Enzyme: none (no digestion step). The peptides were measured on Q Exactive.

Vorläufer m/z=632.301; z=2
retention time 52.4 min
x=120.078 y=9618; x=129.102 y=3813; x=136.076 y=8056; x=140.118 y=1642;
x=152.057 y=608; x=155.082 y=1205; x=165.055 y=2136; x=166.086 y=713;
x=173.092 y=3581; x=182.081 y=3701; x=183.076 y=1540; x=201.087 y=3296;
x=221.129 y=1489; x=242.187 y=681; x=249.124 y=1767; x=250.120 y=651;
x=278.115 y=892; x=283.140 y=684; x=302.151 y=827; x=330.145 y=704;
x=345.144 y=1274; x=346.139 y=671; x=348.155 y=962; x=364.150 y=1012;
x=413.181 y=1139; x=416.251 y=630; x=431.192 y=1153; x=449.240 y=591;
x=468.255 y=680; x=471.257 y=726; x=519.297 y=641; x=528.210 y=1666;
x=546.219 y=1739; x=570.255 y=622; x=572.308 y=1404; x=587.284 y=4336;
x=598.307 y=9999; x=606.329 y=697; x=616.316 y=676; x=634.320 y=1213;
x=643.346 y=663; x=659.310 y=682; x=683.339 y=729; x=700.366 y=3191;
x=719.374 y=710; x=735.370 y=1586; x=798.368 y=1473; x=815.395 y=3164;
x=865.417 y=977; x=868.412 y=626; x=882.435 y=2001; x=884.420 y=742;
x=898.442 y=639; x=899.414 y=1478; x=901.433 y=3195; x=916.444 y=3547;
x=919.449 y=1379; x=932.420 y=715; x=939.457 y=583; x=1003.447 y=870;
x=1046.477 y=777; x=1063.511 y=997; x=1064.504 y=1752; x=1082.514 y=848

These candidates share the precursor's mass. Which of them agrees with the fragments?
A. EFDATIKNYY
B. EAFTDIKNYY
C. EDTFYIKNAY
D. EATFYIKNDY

Answer: B
Matched b and y ions by option: 6 for A, 11 for B, 2 for C and 5 for D.

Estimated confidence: almost certain, 99%
What each peak is:
ion	m/z
y1	182.081
y2	345.144
y4	587.284
y5	700.366
y6	815.395
y7	916.444
y8	1063.511
b2	201.087
b3	348.155
b8	919.449
b9	1082.514
y4-NH3	570.255
y5-NH3	683.339
y6-NH3	798.368
y7-NH3	899.414
y8-NH3	1046.477
b2-H2O	183.076
b3-H2O	330.145
b4-H2O	431.192
b5-H2O	546.219
b8-H2O	901.433
b9-H2O	1064.504
a2	173.092
int FT-CO	221.129
int IK	242.187
int FT	249.124
int NY-CO	250.120
int NY	278.115
int FTD-H2O	346.139
int FTD	364.150
int DIKN	471.257
immonium Y	136.076